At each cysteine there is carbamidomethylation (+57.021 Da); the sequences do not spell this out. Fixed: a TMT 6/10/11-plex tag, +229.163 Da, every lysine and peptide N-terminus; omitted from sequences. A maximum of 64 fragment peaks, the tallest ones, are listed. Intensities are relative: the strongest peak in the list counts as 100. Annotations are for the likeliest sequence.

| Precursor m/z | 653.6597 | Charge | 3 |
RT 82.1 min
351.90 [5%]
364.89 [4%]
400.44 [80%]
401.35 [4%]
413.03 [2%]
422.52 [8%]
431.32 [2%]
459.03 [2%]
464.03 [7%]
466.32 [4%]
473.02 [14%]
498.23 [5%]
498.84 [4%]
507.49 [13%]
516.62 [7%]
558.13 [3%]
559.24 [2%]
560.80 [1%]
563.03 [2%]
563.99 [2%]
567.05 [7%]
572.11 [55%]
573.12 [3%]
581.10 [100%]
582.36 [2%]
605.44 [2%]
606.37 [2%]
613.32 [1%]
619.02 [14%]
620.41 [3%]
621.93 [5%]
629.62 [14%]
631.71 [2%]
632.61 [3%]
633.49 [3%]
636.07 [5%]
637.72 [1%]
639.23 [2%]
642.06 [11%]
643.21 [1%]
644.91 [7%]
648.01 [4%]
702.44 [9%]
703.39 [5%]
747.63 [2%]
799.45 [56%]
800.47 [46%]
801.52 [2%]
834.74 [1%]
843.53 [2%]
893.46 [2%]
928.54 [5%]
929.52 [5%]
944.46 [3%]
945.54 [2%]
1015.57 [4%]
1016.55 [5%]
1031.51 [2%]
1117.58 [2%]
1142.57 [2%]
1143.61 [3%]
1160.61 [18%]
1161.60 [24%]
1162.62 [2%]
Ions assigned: 605.44 (y5), 702.44 (y6 +P), 351.90 (y6^2), 799.45 (y7 +P), 400.44 (y7^2), 928.54 (y8 +E), 1015.57 (y9 +S), 466.32 (b2 +VH), 364.89 (b4^2 +FD), 944.46 (b6 +DT), 473.02 (b6^2), 1031.51 (b7 +S), 1160.61 (b8 +E), 581.10 (b8^2), 629.62 (b9^2 +P), 507.49 (b7-H2O^2), 572.11 (b8-H2O^2), 703.39 (y6+i), 945.54 (b6+i)
Leading candidate: VHFDDTSEPPTETVR
Probability: 99%
Mods: only the fixed ones; Formula: C82[13C]4H132N21[15N]O30; Calculated mass: 1957.9584 Da; Precursor error: -0.6 ppm; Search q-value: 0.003; Source protein: Alpha-2-macroglobulin (A2M, Q7SIH1); Species: Bos taurus; Precursor neutral mass: 1957.957 Da

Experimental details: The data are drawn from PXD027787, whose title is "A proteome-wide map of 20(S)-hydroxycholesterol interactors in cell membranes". Sample: Mus musculus. Sample details: strain: NIH3T3; material: cell lysate; extract: biotinylated 20(S)-hydroxycholesterol probe pulldown; method: TMT6plex labelling, real-time search. Enzyme used for proteolysis: trypsin. Acquired with CID fragmentation. Low-resolution MS/MS; allow 0.5 m/z on fragment masses.